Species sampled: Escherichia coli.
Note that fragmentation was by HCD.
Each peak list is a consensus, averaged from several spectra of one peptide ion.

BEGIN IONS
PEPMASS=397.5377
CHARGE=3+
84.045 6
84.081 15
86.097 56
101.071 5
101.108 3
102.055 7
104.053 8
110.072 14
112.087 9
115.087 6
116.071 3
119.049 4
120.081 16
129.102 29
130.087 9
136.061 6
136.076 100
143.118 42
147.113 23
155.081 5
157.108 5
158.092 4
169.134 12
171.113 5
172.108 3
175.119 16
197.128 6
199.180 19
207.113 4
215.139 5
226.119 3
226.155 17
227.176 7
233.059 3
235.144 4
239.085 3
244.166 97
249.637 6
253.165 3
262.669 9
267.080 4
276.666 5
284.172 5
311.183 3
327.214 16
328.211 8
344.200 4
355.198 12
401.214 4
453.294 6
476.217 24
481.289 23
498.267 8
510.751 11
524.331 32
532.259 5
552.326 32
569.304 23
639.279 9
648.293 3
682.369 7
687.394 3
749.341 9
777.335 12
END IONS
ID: GIRPGAYCEPK
Estimated confidence: 0.99
Could also be: nothing close
Calculated mass: 1189.5914 Da
Intensity explained: 70%
Cleavages seen: 7 of 10
Protein's organism: Escherichia coli
Residues whose order the peaks leave open: G1-I2, P4-G5, C8-E9
Ion assignments: {"imm. Y": 136.076, "y2": 244.166, "imm. L/I": 86.097, "a2": 143.118, "b6": 552.326, "a6": 524.331, "y1-H2O": 129.102, "y4": 476.217, "y1": 147.113, "b5": 481.289, "y2-H2O": 226.155, "b3": 327.214, "imm. K-NH3": 84.081, "y3-H2O": 355.198, "y9(2+)": 510.751, "y1-NH3": 130.087, "imm. R-NH3": 112.087, "y5": 639.279, "imm. E": 102.055, "imm. E-H2O": 84.045, "a5": 453.294, "b6(2+)": 276.666, "b2": 171.113, "internal-PG": 155.081, "internal-YC": 267.080, "internal-PGA": 226.119, "internal-YC-CO": 239.085, "internal-RPG": 311.183, "imm. K": 101.108, "internal-CE": 233.059}